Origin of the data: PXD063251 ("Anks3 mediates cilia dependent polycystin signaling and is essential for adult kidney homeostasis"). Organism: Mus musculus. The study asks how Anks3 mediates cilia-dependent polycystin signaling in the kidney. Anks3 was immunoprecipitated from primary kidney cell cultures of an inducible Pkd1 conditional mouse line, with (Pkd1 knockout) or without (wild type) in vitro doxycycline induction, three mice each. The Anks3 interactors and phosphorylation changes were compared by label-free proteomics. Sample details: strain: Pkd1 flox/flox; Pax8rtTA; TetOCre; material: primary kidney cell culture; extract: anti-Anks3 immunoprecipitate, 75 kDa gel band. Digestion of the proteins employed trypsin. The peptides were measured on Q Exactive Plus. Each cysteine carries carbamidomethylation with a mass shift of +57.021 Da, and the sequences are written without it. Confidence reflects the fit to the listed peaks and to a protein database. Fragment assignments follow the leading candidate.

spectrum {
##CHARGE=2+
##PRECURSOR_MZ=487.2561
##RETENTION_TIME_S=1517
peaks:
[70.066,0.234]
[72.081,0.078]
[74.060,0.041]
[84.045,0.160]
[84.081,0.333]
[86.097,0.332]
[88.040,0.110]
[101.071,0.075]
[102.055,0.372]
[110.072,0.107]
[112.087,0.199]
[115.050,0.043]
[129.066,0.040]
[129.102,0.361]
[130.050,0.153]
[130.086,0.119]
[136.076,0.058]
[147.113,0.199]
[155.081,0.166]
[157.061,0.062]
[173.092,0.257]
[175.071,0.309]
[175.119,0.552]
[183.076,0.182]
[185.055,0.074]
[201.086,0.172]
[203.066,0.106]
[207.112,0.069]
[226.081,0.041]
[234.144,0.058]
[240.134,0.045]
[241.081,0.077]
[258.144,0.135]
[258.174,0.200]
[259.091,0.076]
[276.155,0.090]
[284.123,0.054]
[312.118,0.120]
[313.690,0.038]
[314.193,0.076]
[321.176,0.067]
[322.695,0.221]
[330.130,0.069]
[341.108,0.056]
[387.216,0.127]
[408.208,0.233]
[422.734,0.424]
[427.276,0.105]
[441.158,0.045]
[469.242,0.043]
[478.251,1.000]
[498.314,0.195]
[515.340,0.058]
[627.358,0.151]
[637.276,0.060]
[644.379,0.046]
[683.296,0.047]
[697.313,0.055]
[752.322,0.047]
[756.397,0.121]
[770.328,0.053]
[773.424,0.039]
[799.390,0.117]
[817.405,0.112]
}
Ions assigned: 175.119: y1 +R, 515.340: y4 +ALR, 258.174: y4++, 644.379: y5 +E, 322.695: y5++, 773.424: y6 +E, 387.216: y6++, 422.734: y7++ +A, 201.086: b2 +EA, 330.130: b3 +E, 799.390: b7, 314.193: y2-NH3, 427.276: y3-NH3, 498.314: y4-NH3, 627.358: y5-NH3, 313.690: y5-H2O++, 756.397: y6-NH3, 183.076: b2-H2O, 312.118: b3-H2O, 441.158: b4-H2O, 102.055: a1, 173.092: a2, 478.251: p-H2O++, 241.081: EE-H2O internal, 259.091: EE internal, 84.045: immonium E-H2O, 86.097: immonium L/I, 112.087: immonium R-NH3
Leading candidate: EAEEALRR [0.95]
Modified residues: none; Formula: C39H68N14O15; Calculated monoisotopic mass: 972.4989 Da; Matched intensity: 58%; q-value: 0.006; Source protein: Transcription initiation factor TFIID subunit 5 (Taf5, Q8C092); Protein positions: 112-119; Taxon: Mus musculus